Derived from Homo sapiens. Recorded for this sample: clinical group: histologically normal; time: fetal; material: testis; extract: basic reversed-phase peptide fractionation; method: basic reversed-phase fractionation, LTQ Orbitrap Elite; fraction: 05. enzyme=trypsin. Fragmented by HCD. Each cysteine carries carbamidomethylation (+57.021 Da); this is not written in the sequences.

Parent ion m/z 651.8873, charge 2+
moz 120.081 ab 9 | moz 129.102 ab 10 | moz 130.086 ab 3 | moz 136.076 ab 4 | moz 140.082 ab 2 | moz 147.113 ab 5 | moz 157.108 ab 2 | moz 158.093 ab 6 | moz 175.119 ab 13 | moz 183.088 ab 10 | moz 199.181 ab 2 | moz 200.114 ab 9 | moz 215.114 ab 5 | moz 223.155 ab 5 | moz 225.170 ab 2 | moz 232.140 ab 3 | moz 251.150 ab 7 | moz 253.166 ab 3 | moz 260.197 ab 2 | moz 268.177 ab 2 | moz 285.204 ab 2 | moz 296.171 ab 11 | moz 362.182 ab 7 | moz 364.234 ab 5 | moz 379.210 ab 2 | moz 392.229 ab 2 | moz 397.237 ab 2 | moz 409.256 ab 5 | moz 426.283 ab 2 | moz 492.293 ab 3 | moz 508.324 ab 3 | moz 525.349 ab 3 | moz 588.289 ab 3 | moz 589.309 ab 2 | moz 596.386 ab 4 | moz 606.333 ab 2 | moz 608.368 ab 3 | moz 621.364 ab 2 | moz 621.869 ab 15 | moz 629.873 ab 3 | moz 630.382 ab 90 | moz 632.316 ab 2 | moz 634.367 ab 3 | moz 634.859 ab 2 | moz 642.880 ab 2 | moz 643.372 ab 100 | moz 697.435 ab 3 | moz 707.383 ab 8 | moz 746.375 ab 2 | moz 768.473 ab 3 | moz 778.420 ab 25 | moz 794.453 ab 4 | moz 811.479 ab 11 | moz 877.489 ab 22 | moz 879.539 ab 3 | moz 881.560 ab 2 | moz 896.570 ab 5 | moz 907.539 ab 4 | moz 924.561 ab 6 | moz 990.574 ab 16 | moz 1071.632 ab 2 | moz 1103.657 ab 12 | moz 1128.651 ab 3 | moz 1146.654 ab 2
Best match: [+43.0058]-RILVATNLFGR
Reliability: almost certain
Molecular formula: C58H99N19O15
Calculated mass: 1301.7568 Da
Precursor mass error: +2.5 ppm
Intensity explained: 61%
Interpreted peaks:
moz 120.081 ab 9 annotation imm. F | moz 129.102 ab 10 annotation ? | moz 130.086 ab 3 annotation ? | moz 136.076 ab 4 annotation ? | moz 140.082 ab 2 annotation ? | moz 147.113 ab 5 annotation ? | moz 157.108 ab 2 annotation y1-18 | moz 158.093 ab 6 annotation y1-17 | moz 175.119 ab 13 annotation y1 | moz 183.088 ab 10 annotation ? | moz 199.181 ab 2 annotation ? | moz 200.114 ab 9 annotation b1 | moz 215.114 ab 5 annotation y2-17 | moz 223.155 ab 5 annotation ? | moz 225.170 ab 2 annotation ? | moz 232.140 ab 3 annotation y2 | moz 251.150 ab 7 annotation ? | moz 253.166 ab 3 annotation ? | moz 260.197 ab 2 annotation ? | moz 268.177 ab 2 annotation ? | moz 285.204 ab 2 annotation a2 | moz 296.171 ab 11 annotation b2-17 | moz 362.182 ab 7 annotation y3-17 | moz 364.234 ab 5 annotation ? | moz 379.210 ab 2 annotation y3 | moz 392.229 ab 2 annotation ? | moz 397.237 ab 2 annotation b7-18^2 | moz 409.256 ab 5 annotation b3-17 | moz 426.283 ab 2 annotation b3 | moz 492.293 ab 3 annotation y4 | moz 508.324 ab 3 annotation b4-17 | moz 525.349 ab 3 annotation b4 | moz 588.289 ab 3 annotation ? | moz 589.309 ab 2 annotation y5-17 | moz 596.386 ab 4 annotation b5 | moz 606.333 ab 2 annotation y5 | moz 608.368 ab 3 annotation ? | moz 621.364 ab 2 annotation ? | moz 621.869 ab 15 annotation ? | moz 629.873 ab 3 annotation ? | moz 630.382 ab 90 annotation ? | moz 632.316 ab 2 annotation ? | moz 634.367 ab 3 annotation ? | moz 634.859 ab 2 annotation ? | moz 642.880 ab 2 annotation parent-18^2 | moz 643.372 ab 100 annotation parent-17^2 | moz 697.435 ab 3 annotation b6 | moz 707.383 ab 8 annotation y6 | moz 746.375 ab 2 annotation ? | moz 768.473 ab 3 annotation ? | moz 778.420 ab 25 annotation y7 | moz 794.453 ab 4 annotation b7-17 | moz 811.479 ab 11 annotation b7 | moz 877.489 ab 22 annotation y8 | moz 879.539 ab 3 annotation ? | moz 881.560 ab 2 annotation ? | moz 896.570 ab 5 annotation a8 | moz 907.539 ab 4 annotation b8-17 | moz 924.561 ab 6 annotation b8 | moz 990.574 ab 16 annotation y9 | moz 1071.632 ab 2 annotation b9 | moz 1103.657 ab 12 annotation y10 | moz 1128.651 ab 3 annotation b10 | moz 1146.654 ab 2 annotation ?